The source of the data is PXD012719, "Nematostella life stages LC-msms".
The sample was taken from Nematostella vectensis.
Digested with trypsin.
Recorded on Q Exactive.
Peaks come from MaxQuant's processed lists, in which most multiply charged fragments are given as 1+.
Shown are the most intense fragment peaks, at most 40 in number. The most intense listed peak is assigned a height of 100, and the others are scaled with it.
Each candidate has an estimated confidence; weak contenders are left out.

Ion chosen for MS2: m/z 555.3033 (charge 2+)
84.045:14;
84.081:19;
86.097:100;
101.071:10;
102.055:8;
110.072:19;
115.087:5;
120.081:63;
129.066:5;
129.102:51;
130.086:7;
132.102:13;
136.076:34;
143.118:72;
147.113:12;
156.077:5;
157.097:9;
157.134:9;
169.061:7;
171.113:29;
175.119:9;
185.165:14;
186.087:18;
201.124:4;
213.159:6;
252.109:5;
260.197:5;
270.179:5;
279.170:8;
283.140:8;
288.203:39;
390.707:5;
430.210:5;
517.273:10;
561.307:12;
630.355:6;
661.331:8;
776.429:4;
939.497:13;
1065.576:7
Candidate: AVYSKPNAFL
Reliability: 70%
Could also be: other [30%]
Precursor neutral mass: 1108.592 Da
Peak annotations: {"84.081": "imm K-NH3", "86.097": "imm L/I", "120.081": "imm F", "132.102": "y1+", "136.076": "imm Y", "143.118": "a2+", "171.113": "b2+", "186.087": "internal-NA", "279.170": "y2+", "283.140": "internal-PNA", "430.210": "internal-PNAF", "561.307": "y5+", "776.429": "y7+", "939.497": "y8+"}